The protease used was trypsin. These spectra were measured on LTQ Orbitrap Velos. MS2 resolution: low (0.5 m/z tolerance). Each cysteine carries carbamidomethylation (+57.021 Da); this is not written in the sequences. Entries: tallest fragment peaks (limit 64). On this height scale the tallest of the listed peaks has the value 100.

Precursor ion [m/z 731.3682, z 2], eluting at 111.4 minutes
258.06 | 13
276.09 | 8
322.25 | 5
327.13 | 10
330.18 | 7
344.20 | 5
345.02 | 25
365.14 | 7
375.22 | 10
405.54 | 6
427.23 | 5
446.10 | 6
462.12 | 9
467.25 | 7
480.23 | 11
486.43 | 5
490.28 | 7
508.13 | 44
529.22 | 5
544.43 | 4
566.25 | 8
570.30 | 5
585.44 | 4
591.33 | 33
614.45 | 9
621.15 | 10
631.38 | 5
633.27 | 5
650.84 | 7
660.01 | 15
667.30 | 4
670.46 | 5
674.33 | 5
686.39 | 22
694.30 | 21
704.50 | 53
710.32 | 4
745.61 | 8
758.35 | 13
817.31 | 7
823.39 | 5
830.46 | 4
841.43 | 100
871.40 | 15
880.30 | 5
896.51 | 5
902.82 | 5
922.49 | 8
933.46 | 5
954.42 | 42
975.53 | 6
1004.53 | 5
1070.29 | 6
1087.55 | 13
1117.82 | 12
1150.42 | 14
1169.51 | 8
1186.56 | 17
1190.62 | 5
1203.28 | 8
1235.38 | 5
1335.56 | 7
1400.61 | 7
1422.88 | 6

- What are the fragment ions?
  258.06 = y2-H2O | 276.09 = y2 | 327.13 = b3-H2O | 345.02 = b3 | 375.22 = y3 | 480.23 = a4 | 490.28 = b4-H2O | 508.13 = b4 | 591.33 = y5 | 621.15 = b5 | 660.01 = y11++ | 686.39 = y6-H2O | 704.50 = y6 | 758.35 = b6 | 823.39 = y7-H2O | 841.43 = y7 | 871.40 = b7 | 954.42 = y8 | 1087.55 = b9 | 1117.82 = y9 | 1169.51 = b10-NH3 | 1186.56 = b10

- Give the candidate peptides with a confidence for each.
  [+42.0106]-TSNYIHLSEVEK
Confidence: 99%

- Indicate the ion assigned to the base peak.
  m/z 841.43 is labelled y7, which refers to the last 7 residues (HLSEVEK), charge 1+.